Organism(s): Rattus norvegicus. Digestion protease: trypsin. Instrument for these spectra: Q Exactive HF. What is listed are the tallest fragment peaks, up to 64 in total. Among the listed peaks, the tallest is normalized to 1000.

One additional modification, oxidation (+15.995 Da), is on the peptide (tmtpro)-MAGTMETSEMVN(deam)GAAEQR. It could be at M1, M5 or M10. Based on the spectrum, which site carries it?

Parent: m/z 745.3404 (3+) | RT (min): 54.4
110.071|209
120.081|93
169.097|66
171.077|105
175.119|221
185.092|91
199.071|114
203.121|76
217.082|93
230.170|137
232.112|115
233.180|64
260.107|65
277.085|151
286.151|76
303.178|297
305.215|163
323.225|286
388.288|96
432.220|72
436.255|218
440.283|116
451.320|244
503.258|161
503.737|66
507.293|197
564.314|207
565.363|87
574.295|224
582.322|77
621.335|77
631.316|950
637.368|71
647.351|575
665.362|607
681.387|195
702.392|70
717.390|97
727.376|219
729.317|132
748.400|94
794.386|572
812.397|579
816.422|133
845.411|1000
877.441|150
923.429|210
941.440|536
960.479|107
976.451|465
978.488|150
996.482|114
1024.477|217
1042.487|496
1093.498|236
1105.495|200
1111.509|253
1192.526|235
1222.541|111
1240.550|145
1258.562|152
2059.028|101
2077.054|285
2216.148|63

It is on M5, making the peptide (tmtpro)-MAGTM(ox)ETSEMVN(deam)GAAEQR. Modification at M5 explains b1 at 436.255, b3 at 564.314 and b4 at 665.362; modification at M1 does not. Putting the modification on M5 matches b5 at 812.397, b6 at 941.440 and b7 at 1042.487; putting it on M10 does not.

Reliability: 99%
Peak assignments:
845.411: y8
631.316: y6
665.362: b4
812.397: b5
647.351: b4-18
794.386: b5-18
941.440: b6
1042.487: b7
976.451: y9
303.178: y2
1111.509: b8-18
1192.526: y11
574.295: y5
175.119: y1
436.255: b1
1024.477: b7-18
923.429: b6-18
564.314: b3
1105.495: y10
507.293: b2
305.215: whole tag
503.258: y4
1258.562: b9
277.085: internal M(ox)E
978.488: b7-64
877.441: b6-64
1240.550: b9-18
729.317: y7-17
199.071: internal SE-18
748.400: b5-64
217.082: internal SE
286.151: y2-17
432.220: y3
637.368: a4